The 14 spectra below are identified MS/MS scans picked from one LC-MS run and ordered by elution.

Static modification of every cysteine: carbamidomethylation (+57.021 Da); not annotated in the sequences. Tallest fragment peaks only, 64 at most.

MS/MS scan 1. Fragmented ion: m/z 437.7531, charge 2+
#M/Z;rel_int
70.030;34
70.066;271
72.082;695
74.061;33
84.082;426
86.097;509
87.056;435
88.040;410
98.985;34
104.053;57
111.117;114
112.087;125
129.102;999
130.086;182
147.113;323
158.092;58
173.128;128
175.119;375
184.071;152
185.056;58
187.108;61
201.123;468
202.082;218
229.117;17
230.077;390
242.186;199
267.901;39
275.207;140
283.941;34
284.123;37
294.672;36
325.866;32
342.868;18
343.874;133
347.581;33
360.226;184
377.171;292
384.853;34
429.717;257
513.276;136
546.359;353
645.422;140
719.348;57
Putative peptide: NDVSALKK
How sure: 90%
Mods: none
Matched intensity: 60%
Taxon: Arabidopsis thaliana
Measured neutral mass: 873.492 Da
Stretches of unproven order: N1-D2, S4-L6
Peaks accounted for:
72.082 → V immonium
84.082 → K-NH3 immonium
86.097 → L/I immonium
87.056 → a1
88.040 → D immonium
129.102 → y1-H2O
130.086 → y1-NH3
147.113 → y1
202.082 → a2
230.077 → b2
275.207 → y2
546.359 → y5
645.422 → y6

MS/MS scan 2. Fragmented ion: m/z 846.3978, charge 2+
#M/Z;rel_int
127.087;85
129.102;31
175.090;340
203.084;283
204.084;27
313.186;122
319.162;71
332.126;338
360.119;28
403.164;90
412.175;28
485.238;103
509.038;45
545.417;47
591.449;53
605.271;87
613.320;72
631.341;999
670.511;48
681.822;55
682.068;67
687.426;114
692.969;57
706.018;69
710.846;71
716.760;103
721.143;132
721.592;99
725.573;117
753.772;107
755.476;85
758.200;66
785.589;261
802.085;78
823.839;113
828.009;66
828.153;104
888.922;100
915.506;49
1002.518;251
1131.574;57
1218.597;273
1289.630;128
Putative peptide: AMEAASESANVPSKGDK
How sure: 99%
Mods: none
Matched intensity: 57%
Measured neutral mass: 1690.781 Da
Stretches of unproven order: A1-M2, S8-V11, P12-K14, G15-K17
Peaks accounted for:
129.102 → y1-H2O
175.090 → a2
203.084 → b2
313.186 → internal-PSK
319.162 → y3
332.126 → b3
403.164 → b4
485.238 → internal-PSKGD
613.320 → y6-H2O
631.341 → y6
1002.518 → y10
1131.574 → y11
1218.597 → y12
1289.630 → y13

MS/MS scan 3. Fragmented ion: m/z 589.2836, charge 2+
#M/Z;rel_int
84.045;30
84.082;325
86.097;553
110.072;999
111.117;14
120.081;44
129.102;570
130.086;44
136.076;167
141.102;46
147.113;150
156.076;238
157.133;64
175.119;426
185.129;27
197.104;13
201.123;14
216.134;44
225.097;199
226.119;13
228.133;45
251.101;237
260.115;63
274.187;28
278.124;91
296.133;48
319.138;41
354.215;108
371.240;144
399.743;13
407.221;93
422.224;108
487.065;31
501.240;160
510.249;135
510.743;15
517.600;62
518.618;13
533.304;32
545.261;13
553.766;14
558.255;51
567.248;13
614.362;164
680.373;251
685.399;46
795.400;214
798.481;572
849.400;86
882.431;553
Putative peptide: ASHSDFSVTAR
How sure: 99%
Mods: none
Matched intensity: 43%
Taxon: Arabidopsis thaliana
Measured neutral mass: 1176.553 Da
Stretches of unproven order: S7-A10
Peaks accounted for:
110.072 → H immonium
120.081 → F immonium
175.119 → y1
197.104 → internal-SH-CO
201.123 → internal-VT
225.097 → internal-SH
278.124 → b3-H2O
296.133 → b3
501.240 → y9-H2O++
510.249 → y9++
533.304 → y5
553.766 → y10++
680.373 → y6
795.400 → y7
882.431 → y8

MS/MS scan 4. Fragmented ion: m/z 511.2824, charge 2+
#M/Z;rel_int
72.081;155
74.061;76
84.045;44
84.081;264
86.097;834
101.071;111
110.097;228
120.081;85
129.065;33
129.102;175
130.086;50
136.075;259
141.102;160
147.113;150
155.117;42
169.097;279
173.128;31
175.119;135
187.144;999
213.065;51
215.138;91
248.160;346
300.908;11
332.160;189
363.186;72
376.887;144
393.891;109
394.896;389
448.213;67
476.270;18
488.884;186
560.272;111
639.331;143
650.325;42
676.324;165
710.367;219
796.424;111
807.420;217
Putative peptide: TIPAYLDTK
How sure: 99%
Mods: none
Matched intensity: 69%
Measured neutral mass: 1020.550 Da
Stretches of unproven order: T1-I2
Peaks accounted for:
74.061 → a1
84.081 → K-NH3 immonium
86.097 → L/I immonium
129.102 → y1-H2O
130.086 → y1-NH3
136.075 → Y immonium
141.102 → internal-PA-CO
147.113 → y1
169.097 → internal-PA
187.144 → a2
215.138 → b2
248.160 → y2
332.160 → internal-PAY
363.186 → y3
476.270 → y4
560.272 → internal-PAYLD
639.331 → y5
710.367 → y6
807.420 → y7

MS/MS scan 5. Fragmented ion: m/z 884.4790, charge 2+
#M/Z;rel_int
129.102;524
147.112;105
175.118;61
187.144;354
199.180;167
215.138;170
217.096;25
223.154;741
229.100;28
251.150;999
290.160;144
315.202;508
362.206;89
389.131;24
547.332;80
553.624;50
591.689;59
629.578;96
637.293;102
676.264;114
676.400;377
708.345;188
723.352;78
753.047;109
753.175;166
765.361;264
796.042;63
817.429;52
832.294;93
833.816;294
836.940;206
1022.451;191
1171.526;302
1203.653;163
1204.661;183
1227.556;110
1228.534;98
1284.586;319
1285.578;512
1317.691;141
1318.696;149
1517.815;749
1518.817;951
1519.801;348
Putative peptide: HLSLNGNSEVAVFRPK
How sure: 90%
Mods: none
Matched intensity: 45%
Measured neutral mass: 1766.943 Da
Stretches of unproven order: H1-L2, S3-L4, G6-V12, F13-P15
Peaks accounted for:
129.102 → y1-H2O
147.112 → y1
223.154 → a2
251.150 → b2
547.332 → y4
1203.653 → y11
1204.661 → y11 M+1
1317.691 → y12
1318.696 → y12 M+1
1517.815 → y14
1518.817 → y14 M+1

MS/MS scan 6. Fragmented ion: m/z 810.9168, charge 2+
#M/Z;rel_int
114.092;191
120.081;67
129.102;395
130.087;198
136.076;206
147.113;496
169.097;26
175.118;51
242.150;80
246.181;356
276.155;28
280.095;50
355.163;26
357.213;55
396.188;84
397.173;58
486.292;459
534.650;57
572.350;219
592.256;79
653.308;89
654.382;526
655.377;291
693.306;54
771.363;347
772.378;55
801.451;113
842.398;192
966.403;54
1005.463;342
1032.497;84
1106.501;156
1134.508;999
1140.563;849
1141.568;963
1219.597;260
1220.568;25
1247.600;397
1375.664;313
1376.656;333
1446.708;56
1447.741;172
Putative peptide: DVLRGDDAYELQVK
How sure: 99%
Mods: none
Matched intensity: 50%
Measured neutral mass: 1619.819 Da
Stretches of unproven order: D1-D7
Peaks accounted for:
129.102 → y1-H2O
130.087 → y1-NH3
136.076 → Y immonium
147.113 → y1
246.181 → y2
357.213 → y3-NH3
771.363 → b7
842.398 → b8
1005.463 → b9
1134.508 → b10
1219.597 → a11
1247.600 → b11
1375.664 → b12
1376.656 → b12 M+1

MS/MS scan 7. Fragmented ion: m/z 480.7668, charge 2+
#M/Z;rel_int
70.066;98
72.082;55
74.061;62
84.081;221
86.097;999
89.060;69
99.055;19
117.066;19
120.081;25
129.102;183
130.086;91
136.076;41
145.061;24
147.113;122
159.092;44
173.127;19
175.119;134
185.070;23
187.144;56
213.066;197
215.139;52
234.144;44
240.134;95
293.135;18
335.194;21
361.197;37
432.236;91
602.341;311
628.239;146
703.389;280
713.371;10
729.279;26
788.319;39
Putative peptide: GSLTGLAWR
How sure: 99%
Mods: none
Matched intensity: 60%
Measured neutral mass: 959.519 Da
Stretches of unproven order: G1-S2, G5-L6
Peaks accounted for:
74.061 → T immonium
86.097 → L/I immonium
117.066 → a2
145.061 → b2
159.092 → W immonium
175.119 → y1
187.144 → internal-LT-CO
215.139 → internal-LT
240.134 → b3-H2O
361.197 → y2
432.236 → y3
602.341 → y5
703.389 → y6

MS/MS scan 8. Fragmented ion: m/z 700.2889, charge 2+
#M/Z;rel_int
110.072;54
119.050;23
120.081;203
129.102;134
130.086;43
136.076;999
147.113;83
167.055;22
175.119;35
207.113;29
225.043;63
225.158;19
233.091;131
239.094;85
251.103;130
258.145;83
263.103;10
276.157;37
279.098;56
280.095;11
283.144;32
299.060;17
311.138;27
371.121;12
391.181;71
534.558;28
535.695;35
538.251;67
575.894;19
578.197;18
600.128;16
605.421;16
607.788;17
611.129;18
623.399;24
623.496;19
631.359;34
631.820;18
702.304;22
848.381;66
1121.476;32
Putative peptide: YDDGTFYFDEK
How sure: 99%
Mods: none
Matched intensity: 73%
Measured neutral mass: 1398.563 Da
Stretches of unproven order: Y1-D2, D3-T5, F6-Y7
Peaks accounted for:
120.081 → F immonium
129.102 → y1-H2O
130.086 → y1-NH3
136.076 → Y immonium
147.113 → y1
251.103 → a2
258.145 → y2-H2O
263.103 → internal-FD
276.157 → y2
279.098 → b2
283.144 → internal-FY-CO
311.138 → internal-FY
391.181 → y3
538.251 → y4
848.381 → y6
1121.476 → y9

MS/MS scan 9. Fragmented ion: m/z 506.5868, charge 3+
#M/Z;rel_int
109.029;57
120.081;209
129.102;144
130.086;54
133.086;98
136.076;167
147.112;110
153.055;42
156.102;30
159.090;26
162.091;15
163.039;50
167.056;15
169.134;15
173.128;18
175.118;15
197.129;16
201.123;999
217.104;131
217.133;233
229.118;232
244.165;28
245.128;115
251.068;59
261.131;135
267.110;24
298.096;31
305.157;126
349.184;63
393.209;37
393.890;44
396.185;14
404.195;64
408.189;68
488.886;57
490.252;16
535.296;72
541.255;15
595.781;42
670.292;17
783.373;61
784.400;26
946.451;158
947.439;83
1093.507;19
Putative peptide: DIVPFYLEHCPK
How sure: 99%
Mods: only the fixed ones
Matched intensity: 70%
Measured neutral mass: 1516.739 Da
Stretches of unproven order: D1-I2
Peaks accounted for:
120.081 → F immonium
129.102 → y1-H2O
130.086 → y1-NH3
136.076 → Y immonium
147.112 → y1
169.134 → internal-VP-CO
197.129 → internal-VP
201.123 → a2
217.133 → internal-PF-CO
229.118 → b2
244.165 → y2
245.128 → internal-PF
267.110 → internal-EH
298.096 → internal-HC
404.195 → y3
408.189 → internal-PFY
541.255 → y4
595.781 → y9++
670.292 → y5
783.373 → y6
946.451 → y7
1093.507 → y8

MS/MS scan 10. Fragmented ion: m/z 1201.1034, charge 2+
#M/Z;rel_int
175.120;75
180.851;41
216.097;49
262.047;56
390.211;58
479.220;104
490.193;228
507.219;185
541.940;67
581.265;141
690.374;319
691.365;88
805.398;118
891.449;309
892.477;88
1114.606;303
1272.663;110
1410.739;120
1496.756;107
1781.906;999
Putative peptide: TNYGAIPTSSHASPLVDVESLSR
How sure: 90%
Mods: none
Matched intensity: 85%
Measured neutral mass: 2400.192 Da
Stretches of unproven order: T1-N2, Y3-A5, P7-S9, S10-H11, A12-S13, P14-V16, V18-S22
Peaks accounted for:
175.120 → y1
216.097 → b2
479.220 → a5
490.193 → b5-NH3
507.219 → b5
581.265 → internal-PTSSHA
690.374 → y6
805.398 → y7
891.449 → y17++
1114.606 → y10
1272.663 → y12
1496.756 → y14
1781.906 → y17

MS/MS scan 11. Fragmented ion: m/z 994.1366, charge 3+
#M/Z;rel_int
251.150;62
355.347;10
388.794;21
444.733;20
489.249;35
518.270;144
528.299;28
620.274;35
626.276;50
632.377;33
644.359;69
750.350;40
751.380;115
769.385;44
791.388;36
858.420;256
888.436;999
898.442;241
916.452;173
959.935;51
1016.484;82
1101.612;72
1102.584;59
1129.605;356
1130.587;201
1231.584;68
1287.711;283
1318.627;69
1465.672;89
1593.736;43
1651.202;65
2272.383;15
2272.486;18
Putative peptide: HLASATSTFPTSWQFSNTQPCIGNTAR
How sure: 90%
Mods: only the fixed ones
Matched intensity: 56%
Measured neutral mass: 2979.388 Da
Stretches of unproven order: H1-L2, A3-T8, P10-W13, N17-T18, C21-I22, G23-R27
Peaks accounted for:
251.150 → b2
518.270 → y5
751.380 → b8-H2O
769.385 → b8
791.388 → y7
888.436 → y8
898.442 → b9-H2O
916.452 → b9
1016.484 → y9
1231.584 → y11
1318.627 → y12
1465.672 → y13
1593.736 → y14

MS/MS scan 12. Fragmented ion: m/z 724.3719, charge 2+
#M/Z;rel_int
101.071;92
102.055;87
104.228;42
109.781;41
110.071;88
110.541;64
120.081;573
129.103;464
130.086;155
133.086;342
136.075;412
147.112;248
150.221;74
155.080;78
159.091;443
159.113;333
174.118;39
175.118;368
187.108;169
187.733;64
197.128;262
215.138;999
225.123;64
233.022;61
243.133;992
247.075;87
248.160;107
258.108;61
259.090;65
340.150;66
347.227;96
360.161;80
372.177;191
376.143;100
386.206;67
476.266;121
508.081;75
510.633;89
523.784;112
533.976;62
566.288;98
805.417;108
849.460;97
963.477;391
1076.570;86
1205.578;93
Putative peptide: LEEIDMLQEVTK
How sure: 99%
Mods: none
Matched intensity: 47%
Taxon: Arabidopsis thaliana
Measured neutral mass: 1446.729 Da
Stretches of unproven order: L1-E2, D5-Q8
Peaks accounted for:
101.071 → Q immonium
102.055 → E immonium
129.103 → y1-H2O
130.086 → y1-NH3
147.112 → y1
215.138 → a2
225.123 → b2-H2O
243.133 → b2
248.160 → y2
347.227 → y3
360.161 → internal-IDM
372.177 → b3
476.266 → y4
963.477 → y8
1076.570 → y9

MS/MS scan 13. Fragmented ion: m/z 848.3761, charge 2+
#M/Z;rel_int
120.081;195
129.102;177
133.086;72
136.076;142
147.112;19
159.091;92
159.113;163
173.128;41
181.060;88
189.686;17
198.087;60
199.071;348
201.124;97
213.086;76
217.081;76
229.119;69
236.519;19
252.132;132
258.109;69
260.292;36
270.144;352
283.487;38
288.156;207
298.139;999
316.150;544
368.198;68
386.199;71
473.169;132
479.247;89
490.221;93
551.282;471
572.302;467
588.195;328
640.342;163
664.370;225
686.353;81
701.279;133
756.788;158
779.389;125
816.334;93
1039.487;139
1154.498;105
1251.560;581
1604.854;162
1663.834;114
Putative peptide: (+42.01)-SSVEPDMEDLFQEK
How sure: 99%
Mods: acetylation on the N-terminus
Matched intensity: 65%
Measured neutral mass: 1694.738 Da
Stretches of unproven order: S1-S2, M7-E8, F11-E13
Peaks accounted for:
120.081 → F immonium
129.102 → y1-H2O
147.112 → y1
199.071 → b2-H2O
201.124 → internal-VE-CO
213.086 → internal-PD
217.081 → b2
229.119 → internal-VE
258.109 → internal-QE
288.156 → a3
298.139 → b3-H2O
316.150 → b3
386.199 → y3-H2O
473.169 → internal-EPDM
551.282 → y4
588.195 → internal-PDMED
664.370 → y5
701.279 → internal-PDMEDL
779.389 → y6
1039.487 → y8
1154.498 → y9
1251.560 → y10

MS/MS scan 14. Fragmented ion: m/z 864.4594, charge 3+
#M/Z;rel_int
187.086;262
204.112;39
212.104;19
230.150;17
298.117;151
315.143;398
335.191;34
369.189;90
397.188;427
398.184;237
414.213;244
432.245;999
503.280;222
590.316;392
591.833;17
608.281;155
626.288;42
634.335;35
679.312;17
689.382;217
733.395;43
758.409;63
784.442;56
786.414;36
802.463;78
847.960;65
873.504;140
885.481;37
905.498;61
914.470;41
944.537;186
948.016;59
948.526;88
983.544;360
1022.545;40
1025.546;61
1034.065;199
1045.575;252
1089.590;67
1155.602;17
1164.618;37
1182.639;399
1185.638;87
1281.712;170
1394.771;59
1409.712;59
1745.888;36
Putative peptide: (-17.03)-QVWQTASLYHLVHTAALVSAPSTK
How sure: 98%
Mods: cyclisation to pyroglutamate on the N-terminus
Matched intensity: 80%
Measured neutral mass: 2590.356 Da
Stretches of unproven order: Q1-W3, S7-L8, Y9-L11, S22-K24
Peaks accounted for:
230.150 → y2-H2O
315.143 → internal-WQ
335.191 → y3
369.189 → a3
397.188 → b3
414.213 → internal-VWQ
432.245 → y4
503.280 → y5
590.316 → y6
591.833 → y12++
608.281 → b5-H2O
626.288 → b5
679.312 → b6-H2O
689.382 → y7
784.442 → y8-H2O
802.463 → y8
847.960 → y16++
873.504 → y9
944.537 → y10
948.016 → y18++
983.544 → y19++
1025.546 → y20-NH3++
1034.065 → y20++
1045.575 → y11
1089.590 → y21-NH3++
1164.618 → y12-H2O
1182.639 → y12
1281.712 → y13
1409.712 → b12

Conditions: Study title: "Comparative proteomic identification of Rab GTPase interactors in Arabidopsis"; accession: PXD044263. Organism of origin: Arabidopsis thaliana. Sample details: strain: Col-0; material: roots; treatment: naphthyl acetic acid; dose: 5 µM; time: 3 days after treatment (17 days growth); medium: 0.3x Murashige and Skoog, 1% sucrose, liquid; extract: anti-GFP co-immunoprecipitation of crosslinked microsomes. The digest was prepared with trypsin. Instrument: Q Exactive.